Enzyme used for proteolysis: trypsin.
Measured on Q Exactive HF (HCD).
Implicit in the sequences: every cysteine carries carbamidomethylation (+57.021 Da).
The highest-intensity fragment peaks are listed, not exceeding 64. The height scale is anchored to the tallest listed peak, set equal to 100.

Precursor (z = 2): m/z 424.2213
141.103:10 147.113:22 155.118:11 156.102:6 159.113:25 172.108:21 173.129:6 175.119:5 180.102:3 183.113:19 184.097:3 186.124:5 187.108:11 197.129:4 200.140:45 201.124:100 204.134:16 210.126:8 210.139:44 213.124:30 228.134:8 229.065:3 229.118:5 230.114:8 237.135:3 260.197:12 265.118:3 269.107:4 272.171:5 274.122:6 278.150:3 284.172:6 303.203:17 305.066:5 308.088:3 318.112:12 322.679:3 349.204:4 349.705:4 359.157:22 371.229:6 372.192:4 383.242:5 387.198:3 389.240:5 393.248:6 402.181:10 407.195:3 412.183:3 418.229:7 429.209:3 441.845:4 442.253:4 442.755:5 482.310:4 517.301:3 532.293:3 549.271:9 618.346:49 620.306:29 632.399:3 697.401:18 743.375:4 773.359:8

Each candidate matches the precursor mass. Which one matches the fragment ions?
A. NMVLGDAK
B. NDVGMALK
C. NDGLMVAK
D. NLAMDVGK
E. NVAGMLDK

Best fit: D

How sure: secure
Identified fragments: 147.113 y1 | 204.134 y2 | 303.203 y3 | 418.229 y4 | 549.271 y5 | 620.306 y6 | 228.134 b2 | 186.124 y2-H2O | 187.108 y2-NH3 | 210.126 b2-H2O | 200.140 a2 | 318.112 internal AMD